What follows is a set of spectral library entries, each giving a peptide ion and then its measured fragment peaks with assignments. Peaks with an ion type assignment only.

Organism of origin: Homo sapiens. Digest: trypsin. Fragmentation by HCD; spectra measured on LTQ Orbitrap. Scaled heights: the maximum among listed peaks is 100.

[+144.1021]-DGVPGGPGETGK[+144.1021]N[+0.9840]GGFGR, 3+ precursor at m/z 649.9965
	120.081 <13> <immonium F>
	127.086 <7> <internal PG-CO>
	145.108 <15> <intact tag>
	155.081 <9> <internal PG>
	158.092 <7> <y1-NH3+>
	175.119 <13> <y1+>
	187.071 <4> <internal GE>
	260.138 <14> <b1+>
	317.159 <21> <b2+>
	388.233 <100> <a3+>
	416.228 <50> <b3+>
	469.253 <10> <y8++>
	493.252 <86> <y5+>
	519.776 <8> <y9++>
	608.279 <14> <y6+>
	644.326 <7> <p-NH3+++>
	661.336 <7> <y12++>
	689.846 <6> <y13++>
	690.349 <6> <y13++ isotope>
	718.355 <10> <y14++>
	728.369 <11> <b13++>
	757.878 <4> <y15-H2O++>
	766.883 <48> <y15++>
Reliability: 99%

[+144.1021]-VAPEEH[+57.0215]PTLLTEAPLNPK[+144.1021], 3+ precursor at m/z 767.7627
	110.071 <2> <immonium H>
	169.097 <1> <internal AP>
	183.149 <6> <internal PL-CO>
	211.144 <3> <internal PL>
	216.187 <2> <a1+>
	244.180 <3> <b1+>
	291.218 <23> <y1+>
	306.120 <1> <internal EH[+57.0215]-H2O>
	315.218 <3> <b2+>
	324.130 <3> <internal EH[+57.0215]>
	325.187 <3> <internal PLN>
	370.260 <10> <y2-H2O+>
	388.271 <100> <y2+>
	432.722 <12> <b6++>
	481.247 <2> <b7++>
	484.303 <5> <y3-H2O+>
	485.289 <3> <y3-NH3+>
	502.314 <11> <y3+>
	522.230 <2> <internal EH[+57.0215]PT>
	522.767 <15> <b8-H2O++>
	531.773 <4> <b8++>
	541.314 <7> <b4+>
	550.225 <2> <internal PEEH[+57.0215]>
	579.309 <4> <b9-H2O++>
	579.811 <4> <b9-H2O++ isotope>
	588.314 <7> <b9++>
	615.399 <3> <y4+>
	644.855 <7> <b10++>
	670.356 <6> <b5+>
	686.375 <9> <b11-H2O++>
	712.450 <22> <y5+>
	750.895 <4> <b12-H2O++>
	751.397 <4> <b12-H2O++ isotope>
	759.901 <6> <b12++>
	760.402 <6> <b12++ isotope>
	762.093 <3> <p-NH3+++>
	783.487 <5> <y6+>
	795.420 <5> <b13++>
	864.435 <2> <b6+>
Reliability: 90%

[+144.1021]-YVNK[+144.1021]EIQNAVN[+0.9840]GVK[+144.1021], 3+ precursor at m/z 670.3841
	136.076 <25> <immonium Y>
	145.108 <36> <intact tag>
	291.215 <100> <y1+>
	390.282 <8> <y2+>
	447.304 <62> <y3+>
	461.766 <34> <b5++>
	518.307 <8> <b6++>
	562.330 <19> <y4+>
	582.336 <10> <b7++>
	639.357 <14> <b8++>
	661.399 <14> <y5+>
	664.709 <13> <p-NH3+++>
	674.875 <14> <b9++>
	732.435 <6> <y6+>
	781.919 <6> <b11++>
Reliability: 99%

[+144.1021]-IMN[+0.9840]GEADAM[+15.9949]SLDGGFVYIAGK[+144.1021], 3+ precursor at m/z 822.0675
	120.081 <55> <immonium F>
	129.066 <5> <internal AG>
	136.076 <21> <immonium Y>
	145.108 <20> <intact tag>
	291.215 <55> <y1+>
	348.236 <90> <y2+>
	389.232 <6> <b2+>
	419.273 <100> <y3+>
	504.261 <21> <b3+>
	532.357 <41> <y4+>
	672.313 <7> <b5-H2O+>
	690.323 <15> <b5+>
	695.419 <49> <y5+>
	761.363 <8> <b6+>
	794.488 <8> <y6+>
	876.386 <6> <b7+>
	947.427 <6> <b8+>
Reliability: 99%